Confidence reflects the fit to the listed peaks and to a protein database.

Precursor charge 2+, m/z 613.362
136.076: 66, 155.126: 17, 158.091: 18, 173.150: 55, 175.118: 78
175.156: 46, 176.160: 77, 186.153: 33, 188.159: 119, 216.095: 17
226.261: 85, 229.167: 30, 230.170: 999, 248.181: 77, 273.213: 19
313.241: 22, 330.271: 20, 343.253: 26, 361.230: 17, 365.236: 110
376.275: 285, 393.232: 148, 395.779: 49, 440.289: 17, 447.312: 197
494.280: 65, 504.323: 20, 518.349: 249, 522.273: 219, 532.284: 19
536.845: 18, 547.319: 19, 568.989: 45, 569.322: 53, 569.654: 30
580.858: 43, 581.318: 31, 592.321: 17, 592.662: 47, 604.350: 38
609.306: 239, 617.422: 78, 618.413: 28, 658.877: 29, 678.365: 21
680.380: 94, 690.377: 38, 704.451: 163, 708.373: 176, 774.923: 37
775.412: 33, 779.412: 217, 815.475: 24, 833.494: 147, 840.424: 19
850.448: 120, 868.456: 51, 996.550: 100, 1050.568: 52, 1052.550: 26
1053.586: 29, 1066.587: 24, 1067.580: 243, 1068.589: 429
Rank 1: (+229.16)-YESVAAK(+229.16)
Confidence: almost certain
Formula: C50[13C]8H94N10[15N]2O16 | Share of listed intensity explained: 61% | Bond coverage: 6 of 6 | Source protein: Vimentin (VIM, P08670) | Taxon: Homo sapiens | Termini: one end was not made by the enzyme
Matched peaks: 136.076 imm. Y, 230.170 intact tag, 365.236 a1+, 376.275 y1+, 393.232 b1+, 447.312 y2+, 494.280 a2+, 518.349 y3+, 522.273 b2+, 581.318 a3+, 609.306 b3+, 617.422 y4+, 680.380 a4+, 704.451 y5+, 708.373 b4+, 779.412 b5+, 815.475 y6-H2O+, 833.494 y6+, 850.448 b6+

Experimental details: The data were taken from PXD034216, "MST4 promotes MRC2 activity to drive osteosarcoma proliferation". Sampled organism(s): Homo sapiens. Sample conditions: strain: SaOS-2; material: osteosarcoma cells; tmt mix: MST4 overexpression and empty vector control, three replicates each. Cleavage enzyme: trypsin. Mass spectrometer Orbitrap Fusion, fragmentation HCD.